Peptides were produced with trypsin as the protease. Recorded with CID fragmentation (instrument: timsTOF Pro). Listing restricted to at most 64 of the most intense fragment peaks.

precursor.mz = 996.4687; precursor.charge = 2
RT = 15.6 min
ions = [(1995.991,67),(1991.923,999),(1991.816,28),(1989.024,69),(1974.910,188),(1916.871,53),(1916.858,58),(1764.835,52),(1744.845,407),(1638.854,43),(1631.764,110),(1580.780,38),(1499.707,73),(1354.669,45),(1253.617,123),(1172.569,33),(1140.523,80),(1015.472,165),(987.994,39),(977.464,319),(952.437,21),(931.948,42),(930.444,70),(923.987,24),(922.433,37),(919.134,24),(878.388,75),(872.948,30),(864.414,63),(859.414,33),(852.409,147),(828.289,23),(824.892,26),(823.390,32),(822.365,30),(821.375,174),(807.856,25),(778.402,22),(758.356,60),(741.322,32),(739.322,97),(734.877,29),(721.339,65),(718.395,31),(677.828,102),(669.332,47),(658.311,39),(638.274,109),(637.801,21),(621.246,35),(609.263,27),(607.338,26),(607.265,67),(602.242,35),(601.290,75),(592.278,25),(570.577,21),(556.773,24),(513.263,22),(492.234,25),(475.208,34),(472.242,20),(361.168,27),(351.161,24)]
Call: RTVDEGYGVYLTYNLDGG (99%)
PTMs: none; Monoisotopic mass: 1990.9272 Da; Precursor mass error: -2.2 ppm; Explained intensity: 70%; Cleavages seen: 14 of 17; Neutral mass: 1990.923 Da; Termini: one end was not made by the enzyme
What each peak is:
y4	361.168
y5	475.208
y6	638.274
y7	739.322
y8	852.409
y9	1015.472
b4	472.242
b5	601.290
b6	658.311
b7	821.375
b8	878.388
b9	977.464
b10	1140.523
b11	1253.617
b12	1354.669
b12 2+	677.828
b14	1631.764
b15	1744.845
b16 2+	930.444
b17	1916.871
y6-NH3	621.246
b12-NH3 2+	669.332
b13-H2O	1499.707
b14-NH3 2+	807.856
b15-NH3 2+	864.414
precursor	1991.923